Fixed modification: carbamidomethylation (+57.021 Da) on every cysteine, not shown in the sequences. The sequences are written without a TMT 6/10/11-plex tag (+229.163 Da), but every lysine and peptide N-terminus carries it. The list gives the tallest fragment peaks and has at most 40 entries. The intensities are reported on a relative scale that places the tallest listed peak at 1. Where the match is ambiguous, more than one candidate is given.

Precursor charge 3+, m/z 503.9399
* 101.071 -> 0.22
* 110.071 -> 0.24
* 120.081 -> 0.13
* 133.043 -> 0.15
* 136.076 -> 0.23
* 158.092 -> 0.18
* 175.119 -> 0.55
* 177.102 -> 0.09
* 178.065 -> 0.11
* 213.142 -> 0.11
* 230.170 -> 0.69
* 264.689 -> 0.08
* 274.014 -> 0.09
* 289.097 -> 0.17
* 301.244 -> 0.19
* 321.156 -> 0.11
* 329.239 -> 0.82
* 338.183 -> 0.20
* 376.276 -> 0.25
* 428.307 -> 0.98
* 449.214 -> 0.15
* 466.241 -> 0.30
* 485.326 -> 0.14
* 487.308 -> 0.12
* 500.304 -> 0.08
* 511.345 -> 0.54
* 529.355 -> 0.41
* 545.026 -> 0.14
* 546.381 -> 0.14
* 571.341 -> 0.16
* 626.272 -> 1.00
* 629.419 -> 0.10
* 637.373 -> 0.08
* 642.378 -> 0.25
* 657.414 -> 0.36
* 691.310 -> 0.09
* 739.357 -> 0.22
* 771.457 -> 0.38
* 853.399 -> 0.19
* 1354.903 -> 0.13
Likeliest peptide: VVTQNICQYR (99%)
Molecular formula: C62[13C]4H109N18[15N]O19S
Share of listed intensity explained: 77%
Protein match: Cell cycle and apoptosis regulator protein 2 (CCAR2, Q8N163)
Observed mass: 1508.798 Da
Ions assigned: 101.071 -> immonium Q, 133.043 -> immonium C(cam), 136.076 -> immonium Y, 158.092 -> y1-NH3, 175.119 -> y1, 230.170 -> tag ion, 289.097 -> int. CQ, 301.244 -> a1, 321.156 -> y2-NH3, 329.239 -> b1, 338.183 -> y2, 428.307 -> b2, 449.214 -> y3-NH3, 466.241 -> y3, 511.345 -> b3-H2O, 529.355 -> b3, 626.272 -> y4, 629.419 -> a4, 657.414 -> b4, 739.357 -> y5, 771.457 -> b5, 853.399 -> y6

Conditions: The sample is from Homo sapiens. Recorded for this sample: material: esophageal biopsy; multiplexed: Barrett's esophagus, paired adjacent normal and non-Barrett's control biopsies. Digestion was done with trypsin. Instrument for these spectra: Q Exactive HF-X. Fragment m/z values are singly charged equivalents where a charge could be assigned, and as recorded otherwise.